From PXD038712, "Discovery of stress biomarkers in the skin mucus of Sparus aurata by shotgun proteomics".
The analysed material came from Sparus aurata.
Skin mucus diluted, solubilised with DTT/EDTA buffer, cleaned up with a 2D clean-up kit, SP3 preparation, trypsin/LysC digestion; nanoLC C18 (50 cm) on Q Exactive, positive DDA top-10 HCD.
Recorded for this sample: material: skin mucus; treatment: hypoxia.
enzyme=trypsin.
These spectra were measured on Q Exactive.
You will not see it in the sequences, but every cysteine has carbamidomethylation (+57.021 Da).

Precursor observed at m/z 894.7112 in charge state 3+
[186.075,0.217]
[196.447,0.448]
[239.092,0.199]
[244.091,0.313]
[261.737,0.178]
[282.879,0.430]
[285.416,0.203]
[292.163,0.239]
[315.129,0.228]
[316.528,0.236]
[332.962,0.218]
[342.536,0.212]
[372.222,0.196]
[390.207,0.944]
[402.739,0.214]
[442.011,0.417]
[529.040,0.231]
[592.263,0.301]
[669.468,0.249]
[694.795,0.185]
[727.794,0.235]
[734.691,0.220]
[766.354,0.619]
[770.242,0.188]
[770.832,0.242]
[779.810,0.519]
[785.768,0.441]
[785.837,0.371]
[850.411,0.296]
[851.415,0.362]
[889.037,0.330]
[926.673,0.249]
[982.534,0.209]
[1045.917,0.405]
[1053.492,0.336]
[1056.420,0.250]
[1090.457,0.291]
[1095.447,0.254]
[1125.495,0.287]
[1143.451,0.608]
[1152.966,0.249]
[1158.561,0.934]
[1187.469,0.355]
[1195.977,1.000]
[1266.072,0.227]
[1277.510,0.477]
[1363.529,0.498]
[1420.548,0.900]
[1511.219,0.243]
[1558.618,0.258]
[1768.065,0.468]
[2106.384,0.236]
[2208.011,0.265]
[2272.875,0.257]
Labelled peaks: 390.207 -> y4, 592.263 -> y6, 1056.420 -> y10, 1143.451 -> y11, 1363.529 -> y13, 1420.548 -> y14, 1195.977 -> y24++, 1277.510 -> y25++, 292.163 -> b2, 1125.495 -> b11, 1045.917 -> b20++, 1187.469 -> y24-NH3++, 889.037 -> prec-NH3+++
Suggested sequence: KYSDVESASSAHGGYSYGEDSDSGAR
Conf.: 0.90
Theoretical neutral mass: 2681.1114 Da
Mass error: +0.2 ppm
Explained intensity: 35%
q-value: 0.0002
Protein match: Alpha-adducin (ADD1, A0A671VUE0)
Protein positions: 405-430
Order not shown by the fragments: S3-A11, G14-Y15, Y17-D20, S21-D22, S23-R26